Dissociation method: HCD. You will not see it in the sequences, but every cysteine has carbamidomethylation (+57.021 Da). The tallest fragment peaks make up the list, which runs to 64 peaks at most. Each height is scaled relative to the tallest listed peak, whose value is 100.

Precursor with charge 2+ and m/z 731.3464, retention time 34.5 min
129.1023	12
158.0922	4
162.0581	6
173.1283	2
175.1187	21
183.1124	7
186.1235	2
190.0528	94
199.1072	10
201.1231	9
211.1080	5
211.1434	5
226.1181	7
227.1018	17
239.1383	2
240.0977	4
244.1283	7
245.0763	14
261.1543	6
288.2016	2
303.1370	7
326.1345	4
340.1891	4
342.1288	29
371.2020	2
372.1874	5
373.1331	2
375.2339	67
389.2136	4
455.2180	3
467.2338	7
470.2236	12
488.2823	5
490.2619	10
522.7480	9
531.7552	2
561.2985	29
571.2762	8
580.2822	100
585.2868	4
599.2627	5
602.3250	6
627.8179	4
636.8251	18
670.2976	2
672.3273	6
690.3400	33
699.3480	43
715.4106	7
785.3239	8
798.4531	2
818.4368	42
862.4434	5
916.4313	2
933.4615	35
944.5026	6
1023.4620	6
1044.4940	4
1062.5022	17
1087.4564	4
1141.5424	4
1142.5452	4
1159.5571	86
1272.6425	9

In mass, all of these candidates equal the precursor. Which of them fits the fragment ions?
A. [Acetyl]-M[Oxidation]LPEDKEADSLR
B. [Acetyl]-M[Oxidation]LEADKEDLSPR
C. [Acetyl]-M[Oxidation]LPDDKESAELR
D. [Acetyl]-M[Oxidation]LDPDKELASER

Best fit: A
How many b and y ions does each candidate match? 18 for A, 7 for B, 11 for C and 7 for D.

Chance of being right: 99%
What each peak is:
| m/z | ion |
|---|---|
| 158.09 | y1-NH3 |
| 162.06 | a1 |
| 173.13 | internal SL-CO |
| 175.12 | y1 |
| 183.11 | internal SL-H2O |
| 190.05 | b1 |
| 199.11 | internal PE-CO |
| 201.12 | internal SL |
| 211.14 | internal LP |
| 227.10 | internal PE |
| 239.14 | b2-CH4SO |
| 244.13 | internal DK |
| 245.08 | internal ED |
| 288.20 | y2 |
| 303.14 | b2 |
| 342.13 | internal PED |
| 375.23 | y3 |
| 467.23 | y8++ |
| 470.22 | internal PEDK |
| 490.26 | y4 |
| 522.75 | y9-H2O++ |
| 531.76 | y9++ |
| 561.30 | y5 |
| 571.28 | y10-H2O++ |
| 580.28 | y10++ |
| 599.26 | internal PEDKE |
| 627.82 | y11-H2O++ |
| 636.83 | y11++ |
| 672.33 | y6-H2O |
| 690.34 | y6 |
| 699.35 | precursor-CH4SO++ |
| 818.44 | y7 |
| 916.43 | y8-NH3 |
| 933.46 | y8 |
| 1023.46 | b9-CH4SO |
| 1044.49 | y9-H2O |
| 1062.50 | y9 |
| 1087.46 | b9 |
| 1141.54 | y10-H2O |
| 1142.55 | y10-H2O isotope |
| 1159.56 | y10 |
| 1272.64 | y11 |